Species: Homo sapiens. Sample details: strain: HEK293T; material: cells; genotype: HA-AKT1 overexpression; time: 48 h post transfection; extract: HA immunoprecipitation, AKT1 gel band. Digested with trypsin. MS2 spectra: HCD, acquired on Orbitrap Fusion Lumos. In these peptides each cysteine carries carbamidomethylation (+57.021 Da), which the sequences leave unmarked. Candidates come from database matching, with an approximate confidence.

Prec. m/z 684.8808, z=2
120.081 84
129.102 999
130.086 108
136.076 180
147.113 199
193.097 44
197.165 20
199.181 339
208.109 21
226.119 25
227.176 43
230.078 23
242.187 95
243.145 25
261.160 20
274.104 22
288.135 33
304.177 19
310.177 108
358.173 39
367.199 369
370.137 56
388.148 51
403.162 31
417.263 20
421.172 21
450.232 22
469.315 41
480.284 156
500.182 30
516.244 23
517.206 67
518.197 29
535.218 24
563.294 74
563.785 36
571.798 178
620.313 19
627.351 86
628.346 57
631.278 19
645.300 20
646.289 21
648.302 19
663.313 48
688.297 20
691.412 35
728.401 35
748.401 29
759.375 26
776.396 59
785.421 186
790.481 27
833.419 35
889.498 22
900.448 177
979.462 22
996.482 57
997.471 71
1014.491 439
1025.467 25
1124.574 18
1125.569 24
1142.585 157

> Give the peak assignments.
129.102	y1-H2O
1014.491	y9
367.199	y3
199.181	a2
147.113	y1
785.421	y7
136.076	immonium Y
571.798	y10^2
900.448	y8
1142.585	y10
480.284	y4
310.177	y2
130.086	y1-NH3
242.187	internal-LK
627.351	y5
120.081	immonium F
997.471	y9-NH3
628.346	y11^2
996.482	y9-H2O
388.148	internal-NDGT
227.176	b2
469.315	b4
358.173	internal-KND
728.401	y6
243.145	internal-KN
1125.569	y10-NH3
230.078	internal-ND
274.104	internal-DGT
421.172	internal-DGTF
261.160	internal-FI
1124.574	y10-H2O

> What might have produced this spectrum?
LLKNDGTFIGYK (99%)

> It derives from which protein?
RAC-alpha serine/threonine-protein kinase (AKT1, P31749), residues 28 to 39.